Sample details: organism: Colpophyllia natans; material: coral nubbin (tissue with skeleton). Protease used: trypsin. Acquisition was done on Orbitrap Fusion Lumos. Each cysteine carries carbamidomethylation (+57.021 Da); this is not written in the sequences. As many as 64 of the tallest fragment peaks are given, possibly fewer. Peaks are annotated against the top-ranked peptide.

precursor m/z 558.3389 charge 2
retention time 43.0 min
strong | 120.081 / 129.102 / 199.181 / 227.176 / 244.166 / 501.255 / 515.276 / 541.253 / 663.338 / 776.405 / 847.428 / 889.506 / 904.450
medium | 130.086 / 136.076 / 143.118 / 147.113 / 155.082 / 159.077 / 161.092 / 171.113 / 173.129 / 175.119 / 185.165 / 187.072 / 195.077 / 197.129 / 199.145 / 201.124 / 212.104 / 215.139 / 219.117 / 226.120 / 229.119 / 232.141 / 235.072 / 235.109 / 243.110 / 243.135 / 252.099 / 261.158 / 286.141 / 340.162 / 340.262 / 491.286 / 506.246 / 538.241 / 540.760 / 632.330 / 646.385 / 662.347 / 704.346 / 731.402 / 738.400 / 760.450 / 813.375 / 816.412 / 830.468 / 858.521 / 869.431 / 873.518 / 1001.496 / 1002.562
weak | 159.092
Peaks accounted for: 147.11 is y1 | 491.29 is y5 | 663.34 is y7 | 776.41 is y8 | 889.51 is y9 | 227.18 is b2 | 340.26 is b3 | 129.10 is y1-18 | 130.09 is y1-17 | 199.18 is a2 | 286.14 is int IGD
Sequences that fit:
- IILIGDSTVGK	very high
Chemical formula: C50H90N12O16
Error: +3.1 ppm
Bond coverage: 5 of 10
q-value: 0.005
Residues whose order the peaks leave open: G5-D6, S7-G10